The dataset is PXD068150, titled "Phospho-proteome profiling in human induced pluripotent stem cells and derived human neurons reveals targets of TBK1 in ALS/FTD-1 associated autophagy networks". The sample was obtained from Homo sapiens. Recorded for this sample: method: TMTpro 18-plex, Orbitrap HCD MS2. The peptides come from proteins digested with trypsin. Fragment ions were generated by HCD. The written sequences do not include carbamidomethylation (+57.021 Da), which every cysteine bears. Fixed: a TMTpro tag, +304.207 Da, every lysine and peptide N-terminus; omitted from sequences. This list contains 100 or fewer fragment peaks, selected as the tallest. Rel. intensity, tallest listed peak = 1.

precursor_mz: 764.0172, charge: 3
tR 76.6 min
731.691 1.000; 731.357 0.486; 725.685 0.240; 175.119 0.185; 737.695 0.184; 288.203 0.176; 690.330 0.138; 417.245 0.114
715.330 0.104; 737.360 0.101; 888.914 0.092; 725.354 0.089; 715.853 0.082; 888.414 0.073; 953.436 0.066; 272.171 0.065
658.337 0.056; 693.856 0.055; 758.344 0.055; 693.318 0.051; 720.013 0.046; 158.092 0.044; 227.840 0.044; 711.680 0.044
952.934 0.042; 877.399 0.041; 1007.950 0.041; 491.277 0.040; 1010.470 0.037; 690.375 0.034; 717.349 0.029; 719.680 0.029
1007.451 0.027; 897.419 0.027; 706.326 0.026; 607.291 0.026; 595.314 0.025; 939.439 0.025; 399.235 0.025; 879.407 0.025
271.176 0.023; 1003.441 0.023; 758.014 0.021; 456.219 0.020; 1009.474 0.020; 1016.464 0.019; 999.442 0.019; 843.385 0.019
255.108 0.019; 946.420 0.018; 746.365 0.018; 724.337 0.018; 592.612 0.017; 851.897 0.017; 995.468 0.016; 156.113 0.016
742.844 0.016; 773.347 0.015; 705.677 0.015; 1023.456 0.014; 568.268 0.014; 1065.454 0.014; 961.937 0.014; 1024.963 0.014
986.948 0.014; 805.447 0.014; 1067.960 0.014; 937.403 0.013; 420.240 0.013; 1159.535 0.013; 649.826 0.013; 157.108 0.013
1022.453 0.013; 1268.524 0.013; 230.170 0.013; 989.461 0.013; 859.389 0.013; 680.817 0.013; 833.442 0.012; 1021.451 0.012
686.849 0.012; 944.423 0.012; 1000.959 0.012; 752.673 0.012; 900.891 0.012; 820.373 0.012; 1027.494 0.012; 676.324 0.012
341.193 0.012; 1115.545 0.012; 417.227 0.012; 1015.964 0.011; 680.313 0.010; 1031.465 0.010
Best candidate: ADRGEAERGS(ph)GGSSGDELR (very high)
Modified residues: phosphorylation on S10
Chemical formula: C80[13C]7H146N29[15N]2O39P
Theoretical neutral mass: 2289.0307 Da
Error: -0.4 ppm
Matched intensity: 57%
Backbone bonds with an ion: 9 of 18
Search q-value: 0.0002
From protein: Hepatoma-derived growth factor-related protein 2 (HDGFL2, Q7Z4V5)
Residues the ladder does not order: A1-D2, R3-E5, A6-R8, G9-S10, G12-S13, S14-D16
Ions assigned:
mz,ion
731.691,parent-H3PO4+++ 13C
731.357,parent-H3PO4+++
175.119,y1
288.203,y2
417.245,y3
888.914,b16-H3PO4++ 13C
888.414,b16-H3PO4++
953.436,b17-H3PO4++ 13C
658.337,b10-H3PO4++
758.344,parent-NH3+++
158.092,y1-NH3
952.934,b17-H3PO4++
877.399,y9
491.277,b2
595.314,b8++
399.235,y3-H2O
271.176,y2-NH3
1003.441,y11-H3PO4
758.014,parent-H2O+++
1009.474,b18-H3PO4++
946.420,y10-H3PO4
773.347,y16-H3PO4++
805.447,a5
937.403,b16++
1159.535,y12-H3PO4
157.108,y1-H2O
859.389,y9-H2O
680.817,y14-H3PO4++ 13C
833.442,b5
686.849,b11-H3PO4++
820.373,y8
676.324,y6
417.227,b5++
680.313,y14-H3PO4++